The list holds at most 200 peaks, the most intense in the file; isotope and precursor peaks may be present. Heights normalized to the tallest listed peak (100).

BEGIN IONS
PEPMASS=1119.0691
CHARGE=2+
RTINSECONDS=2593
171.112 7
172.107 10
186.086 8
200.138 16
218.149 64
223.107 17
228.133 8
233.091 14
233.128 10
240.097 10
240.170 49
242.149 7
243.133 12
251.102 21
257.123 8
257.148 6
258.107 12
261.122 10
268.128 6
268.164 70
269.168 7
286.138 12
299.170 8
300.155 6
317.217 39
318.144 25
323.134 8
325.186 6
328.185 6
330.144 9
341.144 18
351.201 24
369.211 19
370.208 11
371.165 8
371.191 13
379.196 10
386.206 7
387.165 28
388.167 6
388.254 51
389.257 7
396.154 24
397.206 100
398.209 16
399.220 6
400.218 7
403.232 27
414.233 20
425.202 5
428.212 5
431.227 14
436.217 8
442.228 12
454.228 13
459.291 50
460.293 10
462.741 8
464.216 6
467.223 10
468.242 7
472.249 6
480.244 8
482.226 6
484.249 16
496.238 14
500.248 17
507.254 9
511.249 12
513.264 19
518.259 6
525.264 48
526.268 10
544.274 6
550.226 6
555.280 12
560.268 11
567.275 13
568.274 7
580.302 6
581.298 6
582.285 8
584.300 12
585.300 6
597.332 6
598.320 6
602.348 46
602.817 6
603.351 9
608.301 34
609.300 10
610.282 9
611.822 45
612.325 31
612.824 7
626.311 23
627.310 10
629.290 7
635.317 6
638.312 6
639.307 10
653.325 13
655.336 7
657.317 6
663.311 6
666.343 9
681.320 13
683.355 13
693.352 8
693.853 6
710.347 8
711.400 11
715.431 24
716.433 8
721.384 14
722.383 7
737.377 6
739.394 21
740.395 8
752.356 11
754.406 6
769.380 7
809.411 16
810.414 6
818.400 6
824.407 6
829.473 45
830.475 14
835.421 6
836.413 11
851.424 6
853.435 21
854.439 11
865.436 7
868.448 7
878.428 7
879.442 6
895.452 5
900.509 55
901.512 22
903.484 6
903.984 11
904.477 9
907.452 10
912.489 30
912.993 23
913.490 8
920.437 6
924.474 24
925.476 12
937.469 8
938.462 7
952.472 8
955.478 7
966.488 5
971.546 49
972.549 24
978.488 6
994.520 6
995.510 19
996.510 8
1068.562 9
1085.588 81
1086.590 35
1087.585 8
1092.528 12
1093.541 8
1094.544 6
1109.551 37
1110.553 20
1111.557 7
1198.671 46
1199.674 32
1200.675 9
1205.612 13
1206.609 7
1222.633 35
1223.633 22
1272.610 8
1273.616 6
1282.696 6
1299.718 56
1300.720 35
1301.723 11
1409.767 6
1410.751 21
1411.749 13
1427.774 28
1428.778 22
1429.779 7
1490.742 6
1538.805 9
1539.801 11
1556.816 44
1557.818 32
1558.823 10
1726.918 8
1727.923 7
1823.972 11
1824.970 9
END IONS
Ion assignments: int(GI) = 171.112, int(NA) = 186.086, y_2-H2O = 200.138, y_2 = 218.149, a_2 = 223.107, int(LN) = 228.133, b_2-H2O = 233.091, int(YP-CO) = 233.128, int(EQ-H2O) = 240.097, int(AAV) = 242.149, int(IE) = 243.133, b_2 = 251.102, int(NAA) = 257.123, int(LE[Methyl]) = 257.148, int(EQ) = 258.107, int(YP) = 261.122, int(E[Methyl]AA-H2O) = 268.128, int(PGI) = 268.164, int(PGI) isotope = 269.168, int(E[Methyl]AA) = 286.138, int(LNA) = 299.170, int(GIE) = 300.155, y_3 = 317.217, int(YPG) = 318.144, int(LE[Methyl]A) = 328.185, int(LNAA) = 370.208, int(NAAN) = 371.165, int(IEQ) = 371.191, y_4 = 388.254, y_4 isotope = 389.257, b_3-H2O = 396.154, int(PGIE) = 397.206, int(PGIE) isotope = 398.209, int(LE[Methyl]AA) = 399.220, int(TLNA) = 400.218, int(GIEQ) = 428.212, int(YPGI) = 431.227, int(ANLE[Methyl]) = 442.228, y_5 = 459.291, y_5 isotope = 460.293, int(PGIEQ) = 525.264, int(PGIEQ) isotope = 526.268, b_5-H2O = 550.226, y_6 = 602.348, y_6 isotope = 603.351, int(PGIEQT) = 626.311, int(PGIEQT) isotope = 627.310, a_6 = 653.325, b_6-H2O = 663.311, b_6 = 681.320, y_7 = 715.431, y_7 isotope = 716.433, y_8 = 829.473, y_8 isotope = 830.475, y_9 = 900.509, y_9 isotope = 901.512, y_18-H2O²⁺ = 903.484, y_18-NH3²⁺ = 903.984, y_18-NH3²⁺ isotope = 904.477, y_18²⁺ = 912.489, y_18²⁺ isotope = 912.993, y_18²⁺ 2nd isotope = 913.490, y_10 = 971.546, y_10 isotope = 972.549, y_11-NH3 = 1068.562, y_11 = 1085.588, y_11 isotope = 1086.590, y_11 2nd isotope = 1087.585, y_12 = 1198.671, y_12 isotope = 1199.674, y_12 2nd isotope = 1200.675, y_13-NH3 = 1282.696, y_13 = 1299.718, y_13 isotope = 1300.720, y_13 2nd isotope = 1301.723, y_14-H2O = 1409.767, y_14-NH3 = 1410.751, y_14-NH3 isotope = 1411.749, y_14 = 1427.774, y_14 isotope = 1428.778, y_14 2nd isotope = 1429.779, y_15-H2O = 1538.805, y_15-NH3 = 1539.801, y_15 = 1556.816, y_15 isotope = 1557.818, y_15 2nd isotope = 1558.823, y_17 = 1726.918, y_17 isotope = 1727.923, y_18 = 1823.972, y_18 isotope = 1824.970
Suggested sequence: YSYPGIEQTLNAANLE[Methyl]AAVAK
Reliability: 90%
Other possibilities: none in contention
Modifications: methylation on E16; Calculated mass: 2236.1376 Da; Precursor mass error: -6.2 ppm; Matched intensity: 59%; Cleavages seen: 17 of 20; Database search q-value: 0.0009; Protein's organism: Flavobacterium johnsoniae; Observed mass: 2236.124 Da

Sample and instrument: The origin of the sample is Flavobacterium johnsoniae UW101. Conditions of this sample: strain: UW101; material: soluble fraction; extract: SDS-PAGE gel bands, trypsin digest. Cleaved with trypsin. Instrument: Orbitrap Fusion Lumos.